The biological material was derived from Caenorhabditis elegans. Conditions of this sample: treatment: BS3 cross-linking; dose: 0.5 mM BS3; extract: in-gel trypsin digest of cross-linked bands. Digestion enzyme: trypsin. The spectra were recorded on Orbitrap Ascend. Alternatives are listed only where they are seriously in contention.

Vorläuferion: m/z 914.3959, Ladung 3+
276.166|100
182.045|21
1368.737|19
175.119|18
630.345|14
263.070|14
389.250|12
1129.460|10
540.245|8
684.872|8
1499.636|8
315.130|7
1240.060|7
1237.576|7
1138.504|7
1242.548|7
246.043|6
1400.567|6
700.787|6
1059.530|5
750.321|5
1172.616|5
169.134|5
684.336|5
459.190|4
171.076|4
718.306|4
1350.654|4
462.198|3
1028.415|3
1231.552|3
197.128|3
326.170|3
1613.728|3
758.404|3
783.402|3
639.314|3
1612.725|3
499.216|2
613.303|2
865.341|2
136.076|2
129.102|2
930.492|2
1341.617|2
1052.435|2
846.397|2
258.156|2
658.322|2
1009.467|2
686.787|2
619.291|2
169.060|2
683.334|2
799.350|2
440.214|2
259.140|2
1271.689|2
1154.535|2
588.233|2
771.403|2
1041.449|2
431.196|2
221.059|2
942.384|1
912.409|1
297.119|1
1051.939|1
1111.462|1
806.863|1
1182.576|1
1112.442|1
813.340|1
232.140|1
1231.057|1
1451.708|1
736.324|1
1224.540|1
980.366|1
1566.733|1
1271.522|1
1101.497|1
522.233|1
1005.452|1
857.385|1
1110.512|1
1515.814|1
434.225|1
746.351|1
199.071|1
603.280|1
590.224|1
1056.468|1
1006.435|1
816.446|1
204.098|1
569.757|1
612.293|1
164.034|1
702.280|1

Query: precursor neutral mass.
The neutral mass is 2740.166 Da, from (m/z − 1.00728) × 3.

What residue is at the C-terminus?
Residue: arginine (R).

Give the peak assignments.
175.119 is y1 +R, 276.166 is y2 +T, 389.250 is y3 +I, 540.245 is y4 +C(triox), 639.314 is y5 +V, 799.350 is y6 +C(cam), 1028.415 is y8 +DN, 1129.460 is y9 +T, 1242.548 is y10 +L, 1341.617 is y11 +V, 1240.060 is y20++, 263.070 is b2 +DM(ox), 459.190 is b4 +PV, 588.233 is b5 +E, 702.280 is b6 +N, 865.341 is b7 +Y, 980.366 is b8 +D, 1271.522 is b10 +KY, 1400.567 is b11 +E, 700.787 is b11++, 1499.636 is b12 +V, 750.321 is b12++, 1612.725 is b13 +L, 806.863 is b13++, 857.385 is b14++ +T, 1051.939 is b17++ +DNC(cam), 258.156 is y2-H2O, 259.140 is y2-NH3, 522.233 is y4-H2O, 1112.442 is y9-NH3, 1224.540 is y10-H2O, 1231.057 is y20-H2O++, 1231.552 is y20-NH3++, 199.071 is b2-CH4SO, 431.196 is a4, 169.134 is int(PV-CO), 197.128 is int(PV), 326.170 is int(PVE), 440.214 is int(PVEN), 603.280 is int(PVENY), 718.306 is int(PVENYD), 136.076 is imm. Y, 1052.435 is b17++ iso1, 1613.728 is b13 iso1

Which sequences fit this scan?
  DM(ox)PVENYDKYEVLTDNC(cam)VC(triox)ITR	90%

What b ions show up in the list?
b2, b4, b5, b6, b7, b8, b10, b11, b12, b13, b14 and b17.

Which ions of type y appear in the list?
y1, y2, y3, y4, y5, y6, y8, y9, y10, y11 and y20.

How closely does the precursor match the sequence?
Theoretical m/z = 914.3962, thus error = -0.3 ppm.

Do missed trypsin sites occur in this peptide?
After K9; 1 in total.